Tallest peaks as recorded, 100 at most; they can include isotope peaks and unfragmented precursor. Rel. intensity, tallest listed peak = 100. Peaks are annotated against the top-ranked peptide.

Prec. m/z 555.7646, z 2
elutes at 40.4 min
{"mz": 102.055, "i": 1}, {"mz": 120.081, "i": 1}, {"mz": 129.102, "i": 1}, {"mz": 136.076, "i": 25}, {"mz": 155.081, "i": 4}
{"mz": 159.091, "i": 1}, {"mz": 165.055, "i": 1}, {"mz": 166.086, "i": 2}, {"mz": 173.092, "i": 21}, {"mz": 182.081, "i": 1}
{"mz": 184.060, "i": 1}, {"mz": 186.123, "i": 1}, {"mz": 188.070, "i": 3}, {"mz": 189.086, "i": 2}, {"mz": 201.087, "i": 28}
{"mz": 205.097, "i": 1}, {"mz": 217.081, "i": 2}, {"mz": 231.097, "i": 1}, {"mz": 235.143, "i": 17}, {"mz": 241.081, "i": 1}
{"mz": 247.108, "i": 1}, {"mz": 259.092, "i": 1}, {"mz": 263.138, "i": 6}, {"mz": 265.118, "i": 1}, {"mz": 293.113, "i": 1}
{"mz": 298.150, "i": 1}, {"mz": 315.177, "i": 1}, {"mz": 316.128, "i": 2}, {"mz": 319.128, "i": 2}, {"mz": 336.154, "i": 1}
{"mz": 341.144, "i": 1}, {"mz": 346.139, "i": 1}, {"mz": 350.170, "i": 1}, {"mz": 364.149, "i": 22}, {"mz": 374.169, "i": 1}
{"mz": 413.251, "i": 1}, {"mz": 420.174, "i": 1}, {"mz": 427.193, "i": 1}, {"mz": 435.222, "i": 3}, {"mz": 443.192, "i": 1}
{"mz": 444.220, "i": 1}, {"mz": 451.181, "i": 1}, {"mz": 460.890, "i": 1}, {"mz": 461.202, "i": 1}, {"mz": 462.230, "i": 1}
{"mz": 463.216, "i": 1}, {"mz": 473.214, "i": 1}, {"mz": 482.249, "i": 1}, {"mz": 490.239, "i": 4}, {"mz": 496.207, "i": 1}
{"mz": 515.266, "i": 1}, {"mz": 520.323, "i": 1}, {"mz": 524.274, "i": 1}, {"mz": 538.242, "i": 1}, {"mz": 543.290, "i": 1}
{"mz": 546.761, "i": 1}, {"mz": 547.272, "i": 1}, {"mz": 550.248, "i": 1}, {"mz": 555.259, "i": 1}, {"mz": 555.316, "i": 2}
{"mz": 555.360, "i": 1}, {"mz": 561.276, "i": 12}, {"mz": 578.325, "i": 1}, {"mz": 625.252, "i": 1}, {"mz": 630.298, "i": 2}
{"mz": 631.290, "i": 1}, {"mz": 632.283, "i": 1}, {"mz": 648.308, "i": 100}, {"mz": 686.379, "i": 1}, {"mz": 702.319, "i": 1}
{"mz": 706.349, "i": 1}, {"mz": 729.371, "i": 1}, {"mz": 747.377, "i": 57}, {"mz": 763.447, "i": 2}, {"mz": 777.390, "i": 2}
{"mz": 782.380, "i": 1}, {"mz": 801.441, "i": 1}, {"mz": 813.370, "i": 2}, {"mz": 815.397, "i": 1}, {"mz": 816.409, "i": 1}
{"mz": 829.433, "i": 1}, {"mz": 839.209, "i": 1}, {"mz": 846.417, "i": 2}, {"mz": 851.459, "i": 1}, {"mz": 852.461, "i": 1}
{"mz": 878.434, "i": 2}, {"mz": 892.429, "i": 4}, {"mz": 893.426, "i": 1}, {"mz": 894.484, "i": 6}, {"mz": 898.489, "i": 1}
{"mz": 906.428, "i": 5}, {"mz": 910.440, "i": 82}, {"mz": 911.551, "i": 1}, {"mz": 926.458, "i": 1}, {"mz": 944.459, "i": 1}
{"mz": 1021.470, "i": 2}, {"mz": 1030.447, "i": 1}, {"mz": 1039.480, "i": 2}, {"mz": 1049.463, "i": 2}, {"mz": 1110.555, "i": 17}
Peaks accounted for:
- 648.308: y(5)
- 910.440: y(7)
- 747.377: y(6)
- 201.087: b(2)
- 136.076: imm(Y)
- 364.149: b(3)
- 173.092: a(2)
- 235.143: int(YV-CO)
- 561.276: y(4)
- 263.138: int(YV)
- 906.428: b(8)
- 490.239: y(3)
- 892.429: y(7)-H2O
- 435.222: a(4)
- 1021.470: y(8)-H2O
- 878.434: a(8)
- 1039.480: y(8)
- 630.298: y(5)-H2O
- 777.390: b(7)
- 316.128: y(2)-H2O
- 102.055: imm(E)
- 293.113: int(EY)
- 205.097: y(1)
- 729.371: y(6)-H2O
- 350.170: int(YVS)
- 463.216: b(4)
- 265.118: int(EY-CO)
- 159.091: imm(W)
- 444.220: int(SARE)
- 473.214: y(3)-NH3
- 315.177: int(SAR)
- 346.139: b(3)-H2O
- 893.426: y(7)-H2O M+1
- 336.154: a(3)
- 546.761: precursor-H2O²⁺
- 550.248: b(5)
Top candidate: AEYVSAREW, 0.99
PTMs: none
Chemical formula: C50H71N13O16
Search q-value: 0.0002
Protein match: Splicing factor 3B subunit 1 (SF3B1, O75533)
Measured neutral mass: 1109.515 Da
Residues whose order the peaks leave open: none

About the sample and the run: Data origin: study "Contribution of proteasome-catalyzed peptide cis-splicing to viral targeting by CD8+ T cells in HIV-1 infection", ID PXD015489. The sample was taken from Homo sapiens. Experimental condition: strain: C8166; material: T cell line cells; treatment: HIV-1 IIIB infection; extract: HLA class I-bound peptides (W6/32 immunoprecipitation). The peptides under study were measured in the absence of a protease digestion step. Instrument | Orbitrap Fusion Lumos.